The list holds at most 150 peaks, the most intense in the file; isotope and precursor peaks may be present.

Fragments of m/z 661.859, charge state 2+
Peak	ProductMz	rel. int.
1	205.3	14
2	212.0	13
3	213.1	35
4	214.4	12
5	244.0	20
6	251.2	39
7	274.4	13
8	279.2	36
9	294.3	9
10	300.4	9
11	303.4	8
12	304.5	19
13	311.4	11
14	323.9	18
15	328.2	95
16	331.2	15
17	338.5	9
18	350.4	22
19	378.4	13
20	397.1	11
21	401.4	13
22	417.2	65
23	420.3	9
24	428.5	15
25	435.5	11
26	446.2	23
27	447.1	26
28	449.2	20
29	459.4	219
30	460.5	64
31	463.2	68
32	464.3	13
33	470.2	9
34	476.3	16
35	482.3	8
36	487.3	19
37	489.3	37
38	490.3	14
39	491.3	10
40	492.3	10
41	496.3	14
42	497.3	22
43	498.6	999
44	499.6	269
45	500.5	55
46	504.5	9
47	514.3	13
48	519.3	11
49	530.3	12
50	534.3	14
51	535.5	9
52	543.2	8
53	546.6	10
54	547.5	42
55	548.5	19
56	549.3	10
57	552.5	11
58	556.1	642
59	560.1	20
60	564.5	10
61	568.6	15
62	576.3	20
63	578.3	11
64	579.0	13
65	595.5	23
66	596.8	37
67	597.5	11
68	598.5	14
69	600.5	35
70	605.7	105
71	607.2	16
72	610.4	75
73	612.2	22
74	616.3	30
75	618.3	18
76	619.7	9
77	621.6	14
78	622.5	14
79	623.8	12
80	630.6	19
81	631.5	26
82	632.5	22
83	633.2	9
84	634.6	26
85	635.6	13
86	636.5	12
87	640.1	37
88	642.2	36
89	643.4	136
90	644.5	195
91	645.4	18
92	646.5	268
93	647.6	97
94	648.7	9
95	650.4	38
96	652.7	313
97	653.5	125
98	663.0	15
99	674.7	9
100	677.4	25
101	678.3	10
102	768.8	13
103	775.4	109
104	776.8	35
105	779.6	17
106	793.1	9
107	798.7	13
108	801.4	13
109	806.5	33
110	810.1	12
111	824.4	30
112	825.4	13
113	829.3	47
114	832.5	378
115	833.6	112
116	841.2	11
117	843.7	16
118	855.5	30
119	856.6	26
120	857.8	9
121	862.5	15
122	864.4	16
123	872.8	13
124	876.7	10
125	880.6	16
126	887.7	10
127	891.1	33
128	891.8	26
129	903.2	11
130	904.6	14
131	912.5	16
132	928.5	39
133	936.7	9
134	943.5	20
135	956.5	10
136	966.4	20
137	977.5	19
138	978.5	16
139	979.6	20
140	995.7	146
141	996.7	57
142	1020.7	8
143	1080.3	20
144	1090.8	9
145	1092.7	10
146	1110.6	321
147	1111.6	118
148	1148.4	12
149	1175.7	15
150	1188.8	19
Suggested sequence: LVDYGEFPVKR
Estimated confidence: very high, 99%
Close rivals: none
Theoretical neutral mass: 1321.7030 Da | Matched intensity: 55% | Bond coverage: 7 of 10 | From protein: ABC-type glycerol-3-phosphate transport system, substrate-binding protein (SAMN02745229_00490, A0A1M5T5D0) | Protein positions: 639-649 | Stretches of unproven order: P8-R11
Explained peaks: b2 (213.1) | b3 (328.2) | a4 (463.2) | y8²⁺ (498.6) | y9²⁺ (556.1) | y10²⁺ (605.7) | y5 (646.5) | y5 isotope (647.6) | precursor-H2O²⁺ (652.7) | b6 (677.4) | b6 isotope (678.3) | y6 (775.4) | b7-H2O (806.5) | b7 (824.4) | b7 isotope (825.4) | y7 (832.5) | y7 isotope (833.6) | y8 (995.7) | y8 isotope (996.7) | y9 (1110.6) | y9 isotope (1111.6)

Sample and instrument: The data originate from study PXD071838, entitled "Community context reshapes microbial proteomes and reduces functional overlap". Pellets sonicated, supernatant proteins enriched with StrataClean beads; SDS-PAGE lanes cut and in-gel digested (pairwise pellets: S-Trap plus basic pH RP fractionation). C18 nanoLC 100 min gradient, CID on LTQ Orbitrap, Orbitrap Velos Pro or Orbitrap Elite. The proteins were cleaved with trypsin. Method used for fragmentation: CID. Expect fragment mass errors of up to 0.5 m/z.